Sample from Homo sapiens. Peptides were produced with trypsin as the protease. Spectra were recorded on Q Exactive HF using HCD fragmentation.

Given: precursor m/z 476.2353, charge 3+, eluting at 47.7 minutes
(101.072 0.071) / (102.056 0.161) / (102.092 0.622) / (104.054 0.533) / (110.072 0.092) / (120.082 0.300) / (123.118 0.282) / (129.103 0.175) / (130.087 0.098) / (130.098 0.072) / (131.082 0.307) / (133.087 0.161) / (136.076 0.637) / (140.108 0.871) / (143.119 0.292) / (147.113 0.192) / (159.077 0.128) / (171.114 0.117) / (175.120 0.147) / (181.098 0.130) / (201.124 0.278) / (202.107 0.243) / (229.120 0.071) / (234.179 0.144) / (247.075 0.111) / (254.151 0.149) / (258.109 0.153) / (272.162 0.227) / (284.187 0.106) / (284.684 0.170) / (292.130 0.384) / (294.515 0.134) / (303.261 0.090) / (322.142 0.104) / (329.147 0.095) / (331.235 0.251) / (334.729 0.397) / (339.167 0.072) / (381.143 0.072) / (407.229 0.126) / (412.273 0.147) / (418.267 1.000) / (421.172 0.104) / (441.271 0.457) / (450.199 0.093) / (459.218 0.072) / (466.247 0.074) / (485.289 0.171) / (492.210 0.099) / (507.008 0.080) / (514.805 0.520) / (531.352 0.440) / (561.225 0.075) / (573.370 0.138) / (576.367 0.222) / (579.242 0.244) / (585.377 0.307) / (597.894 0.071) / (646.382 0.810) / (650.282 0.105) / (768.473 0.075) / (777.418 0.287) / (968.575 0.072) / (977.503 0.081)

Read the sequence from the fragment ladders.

The 3+ precursor ion, m/z 476.2353, has neutral mass 1425.684 Da.

y ions in order from the C-terminus, measured from water plus a proton (19.018):
y1 147.113: +128.095 = K
y 331.235: +184.122 = a gap consistent with A + L/I
y 418.267: +87.032 = S
y 531.352: +113.085 = L/I
y 646.382: +115.030 = D
y 777.418: +131.036 = M
y 977.503: +200.085 = a gap consistent with A + E
Remaining mass between the last y ion and MH+: 449.19 = unidentified residues

Stepping through the b ions from the N-terminus, beginning from a proton (1.007):
b2 159.077: +158.070 = a gap consistent with A + S, or G + T
b3 322.142: +163.065 = Y
b4 450.199: +128.057 = Q
b5 579.242: +129.043 = E
b6 650.282: +71.040 = A

Putting the steps together: <158.070>YQEAMDLS<184.122>K. This is not a full sequence. Leu and Ile weigh the same, so both are written L.

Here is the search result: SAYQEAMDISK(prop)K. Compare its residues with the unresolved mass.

SA weighs 158.069, for the gap of 158.070.
K(prop) weighs 184.121, for the gap of 184.122.
Total: 1425.681 Da calculated, 1425.684 Da from the precursor.

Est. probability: 0.90
Fragment ions: Q immonium (101.072) | E immonium (102.056) | M immonium (104.054) | y1-H2O (129.103) | y1-NH3 (130.087) | a2 (131.082) | Y immonium (136.076) | y1 (147.113) | b2 (159.077) | y3-NH3(2+) (201.124) | b3 (322.142) | QEA internal (329.147) | y2 (331.235) | y3 (418.267) | YQE internal (421.172) | b4 (450.199) | AYQE internal (492.210) | y4 (531.352) | b5-H2O (561.225) | b5 (579.242) | y5 (646.382) | b6 (650.282) | y6 (777.418) | y8 (977.503)